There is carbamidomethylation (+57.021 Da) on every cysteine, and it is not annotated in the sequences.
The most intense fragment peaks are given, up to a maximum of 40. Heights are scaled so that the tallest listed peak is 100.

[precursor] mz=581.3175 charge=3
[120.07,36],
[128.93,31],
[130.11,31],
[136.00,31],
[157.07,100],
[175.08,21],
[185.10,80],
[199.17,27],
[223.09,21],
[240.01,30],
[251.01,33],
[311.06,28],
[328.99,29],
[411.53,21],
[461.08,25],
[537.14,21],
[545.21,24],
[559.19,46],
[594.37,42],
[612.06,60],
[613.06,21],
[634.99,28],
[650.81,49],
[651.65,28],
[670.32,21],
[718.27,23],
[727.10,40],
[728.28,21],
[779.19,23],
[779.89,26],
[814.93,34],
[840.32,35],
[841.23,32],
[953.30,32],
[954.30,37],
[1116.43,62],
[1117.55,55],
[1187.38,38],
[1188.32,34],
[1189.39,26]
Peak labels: 136.00: immonium Y | 157.07: a2 or y1-H2O | 175.08: y1 | 185.10: b2 | 311.06: b4-H2O | 328.99: b4 | 537.14: b6-H2O | 559.19: y8++ | 594.37: y9++ | 612.06: y4 | 613.06: y4 iso1 | 650.81: y10++ | 718.27: b13-H2O++ | 727.10: y5 | 728.28: y5 iso1 | 779.89: y13++ | 814.93: y14++ | 840.32: y6 | 953.30: y7 | 1116.43: y8 | 1117.55: y8 iso1 | 1187.38: y9 | 1188.32: y9 iso1
Candidate: LAGSLIAYLIDHWNR
Chance of being right: 99%
PTMs: none
Formula: C81H124N22O21
Monoisotopic mass: 1740.9311 Da
Matched intensity: 66%
Cleavages seen: 11 of 14
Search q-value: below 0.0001
Protein match: RE17665p (Dmel\CG8191, Q9VXR2)
Protein's organism: Drosophila melanogaster

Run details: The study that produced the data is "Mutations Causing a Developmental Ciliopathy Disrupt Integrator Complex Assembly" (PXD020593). The study's record names Drosophila melanogaster and Homo sapiens. Proteolytic enzyme: trypsin. The instrument in this experiment was Orbitrap Fusion. Fragment tolerance: 0.5 m/z.